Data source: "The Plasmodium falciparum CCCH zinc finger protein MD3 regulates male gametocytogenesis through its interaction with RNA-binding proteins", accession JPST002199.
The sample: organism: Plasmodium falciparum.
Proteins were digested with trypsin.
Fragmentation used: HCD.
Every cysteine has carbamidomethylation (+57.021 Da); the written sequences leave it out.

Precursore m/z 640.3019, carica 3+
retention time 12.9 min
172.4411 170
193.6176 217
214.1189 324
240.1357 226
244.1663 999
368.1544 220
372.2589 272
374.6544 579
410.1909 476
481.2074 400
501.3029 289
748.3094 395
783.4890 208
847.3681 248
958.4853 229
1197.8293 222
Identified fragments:
m/z 244.1663: y2 +PK
m/z 372.2589: y3 +K
m/z 501.3029: y4 +E
m/z 958.4853: y8
m/z 368.1544: b3 +TEH
m/z 748.3094: b6 +HEN
m/z 374.6544: b6^2+
m/z 847.3681: b7 +V
m/z 481.2074: b8^2+ +N
m/z 214.1189: internal-NV
Proposed peptide: TEHHENVNEDNVEKPK
Reliability: fairly high
Modifications: none
Elemental formula: C79H123N25O31
Calculated monoisotopic mass: 1917.8817 Da
Mass error: +1.1 ppm
Intensity explained: 72%
Cleavages seen: 7 of 15
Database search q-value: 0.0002
Observed mass: 1917.884 Da
Stretches of unproven order: T1-H3, H4-N6, E9-V12, P15-K16